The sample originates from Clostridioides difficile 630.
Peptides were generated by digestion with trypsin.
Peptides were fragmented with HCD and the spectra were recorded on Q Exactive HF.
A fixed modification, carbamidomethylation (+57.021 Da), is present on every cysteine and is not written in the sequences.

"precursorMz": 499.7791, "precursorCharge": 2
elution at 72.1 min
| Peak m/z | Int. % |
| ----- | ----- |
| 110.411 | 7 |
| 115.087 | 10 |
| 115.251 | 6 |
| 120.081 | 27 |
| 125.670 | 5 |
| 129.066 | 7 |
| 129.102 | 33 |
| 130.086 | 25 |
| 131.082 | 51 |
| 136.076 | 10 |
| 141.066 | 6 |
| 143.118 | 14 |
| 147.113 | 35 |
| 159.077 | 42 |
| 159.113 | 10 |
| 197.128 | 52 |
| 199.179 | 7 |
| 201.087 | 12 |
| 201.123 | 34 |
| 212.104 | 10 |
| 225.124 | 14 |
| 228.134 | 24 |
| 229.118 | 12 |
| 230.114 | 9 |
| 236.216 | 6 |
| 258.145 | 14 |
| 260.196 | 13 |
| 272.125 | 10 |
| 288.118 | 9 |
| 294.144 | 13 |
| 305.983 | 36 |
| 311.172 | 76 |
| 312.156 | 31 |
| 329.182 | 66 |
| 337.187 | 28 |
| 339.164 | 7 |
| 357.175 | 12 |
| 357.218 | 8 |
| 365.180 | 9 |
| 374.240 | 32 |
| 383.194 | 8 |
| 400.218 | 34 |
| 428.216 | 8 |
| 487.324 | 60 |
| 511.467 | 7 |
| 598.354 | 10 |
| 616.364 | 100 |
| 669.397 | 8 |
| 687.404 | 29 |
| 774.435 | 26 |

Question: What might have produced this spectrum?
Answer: [Gln->pyro-Glu]-QLSAELNIK 99%

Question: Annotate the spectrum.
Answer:
147.113,y1
260.196,y2
374.240,y3
487.324,y4
616.364,y5
687.404,y6
774.435,y7
225.124,b2
312.156,b3
383.194,b4
129.102,y1-H2O
130.086,y1-NH3
598.354,y5-H2O
669.397,y6-H2O
294.144,b3-H2O
365.180,b4-H2O
197.128,a2
131.082,int SA-CO
141.066,int SA-H2O
159.077,int SA
201.087,int AE
201.123,int LS
228.134,int LN
288.118,int SAE
339.164,int ELN-H2O
357.175,int ELN
428.216,int AELN

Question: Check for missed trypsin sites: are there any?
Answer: No missed sites.

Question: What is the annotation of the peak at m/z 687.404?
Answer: m/z 687.404 is identified as y6, representing the last 6 residues (AELNIK), charge 1+.